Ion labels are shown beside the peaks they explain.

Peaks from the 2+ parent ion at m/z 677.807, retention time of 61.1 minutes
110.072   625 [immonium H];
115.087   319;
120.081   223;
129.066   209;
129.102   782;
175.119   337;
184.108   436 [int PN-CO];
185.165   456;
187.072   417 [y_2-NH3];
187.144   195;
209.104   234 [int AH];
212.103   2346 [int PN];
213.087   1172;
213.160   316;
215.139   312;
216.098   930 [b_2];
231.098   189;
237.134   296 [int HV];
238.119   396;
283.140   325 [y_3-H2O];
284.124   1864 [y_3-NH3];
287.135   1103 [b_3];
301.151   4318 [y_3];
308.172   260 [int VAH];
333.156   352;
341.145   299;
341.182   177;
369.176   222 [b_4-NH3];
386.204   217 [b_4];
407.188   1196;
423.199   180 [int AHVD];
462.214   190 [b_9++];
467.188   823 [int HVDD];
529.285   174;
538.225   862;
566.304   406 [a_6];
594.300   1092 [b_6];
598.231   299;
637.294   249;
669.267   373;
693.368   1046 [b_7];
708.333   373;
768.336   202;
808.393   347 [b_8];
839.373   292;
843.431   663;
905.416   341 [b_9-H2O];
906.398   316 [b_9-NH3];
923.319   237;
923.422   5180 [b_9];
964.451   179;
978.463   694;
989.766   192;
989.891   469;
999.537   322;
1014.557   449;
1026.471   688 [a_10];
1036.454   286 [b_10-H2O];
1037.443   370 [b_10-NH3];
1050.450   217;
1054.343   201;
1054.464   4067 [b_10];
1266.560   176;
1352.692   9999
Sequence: TNAVAHVDDMPNA (confidence 0.99)
Monoisotopic mass: 1353.5983 Da
Intensity explained: 55%
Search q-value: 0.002
Source protein: Hemoglobin subunit alpha (HBA1, P69905)
Residues: 68-80
Stretches of unproven order: T1-N2, A5-H6, P11-A13

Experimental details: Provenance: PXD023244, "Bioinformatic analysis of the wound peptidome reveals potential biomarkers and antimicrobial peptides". Taxon: Homo sapiens. Sample details: material: wound fluid; method: Q Exactive HF-X, label free, data-dependent acquisition. Digestion enzyme: none used.